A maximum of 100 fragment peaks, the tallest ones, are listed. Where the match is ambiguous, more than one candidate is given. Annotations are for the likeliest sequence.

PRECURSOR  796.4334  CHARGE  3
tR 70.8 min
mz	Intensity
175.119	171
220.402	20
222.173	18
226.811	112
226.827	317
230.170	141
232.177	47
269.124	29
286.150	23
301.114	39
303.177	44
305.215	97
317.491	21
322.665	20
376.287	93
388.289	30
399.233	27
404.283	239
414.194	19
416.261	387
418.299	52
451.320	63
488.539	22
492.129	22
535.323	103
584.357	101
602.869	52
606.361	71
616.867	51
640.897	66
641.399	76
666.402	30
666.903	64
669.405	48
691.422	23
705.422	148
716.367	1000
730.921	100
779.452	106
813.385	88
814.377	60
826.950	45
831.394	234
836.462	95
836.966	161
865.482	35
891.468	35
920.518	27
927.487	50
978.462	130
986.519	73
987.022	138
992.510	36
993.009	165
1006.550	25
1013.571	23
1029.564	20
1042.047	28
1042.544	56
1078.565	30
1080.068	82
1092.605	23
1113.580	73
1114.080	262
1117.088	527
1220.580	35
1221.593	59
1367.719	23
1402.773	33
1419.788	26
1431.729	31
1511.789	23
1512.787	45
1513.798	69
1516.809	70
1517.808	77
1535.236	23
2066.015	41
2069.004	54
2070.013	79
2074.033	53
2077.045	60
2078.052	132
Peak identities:
- 175.119: y1 +R
- 303.177: y2 +Q
- 416.261: y3 +L
- 716.367: y6 +GQD
- 831.394: y7 +N[Deamidated]
- 978.462: y8 +F
- 1220.580: y10 +LE
- 826.950: y11^2 +K[TMTpro]
- 891.468: y12^2 +E
- 992.510: y14^2 +MA
- 404.283: b1 +[TMTpro]-V
- 535.323: b2 +M
- 606.361: b3 +A
- 584.357: b5^2 +EK[TMTpro]
- 640.897: b6^2 +L
- 705.422: b7^2 +E
- 836.462: b9^2 +FN[Deamidated]
- 986.519: b12^2 +GQD
- 286.150: y2-17
- 399.233: y3-17
- 813.385: y7-18
- 376.287: a1
- 301.114: int N[Deamidated]GQ
- 305.215: tag ion
- 641.399: b6^2+i
- 836.966: b9^2+i
- 987.022: b12^2+i
Hits:
1. [TMTpro]-VMAEK[TMTpro]LEFN[Deamidated]GQDLQR (prob. 0.99)
PTMs: a TMTpro tag on the N-terminus, a TMTpro tag on K5 and deamidation on N9; Calculated monoisotopic mass: 2386.2812 Da; Mass error: -1.2 ppm; Explained intensity: 50%; Bonds covered: 12 of 14; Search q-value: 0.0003

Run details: The proteins were cleaved with trypsin. Which instrument? Orbitrap Fusion Lumos.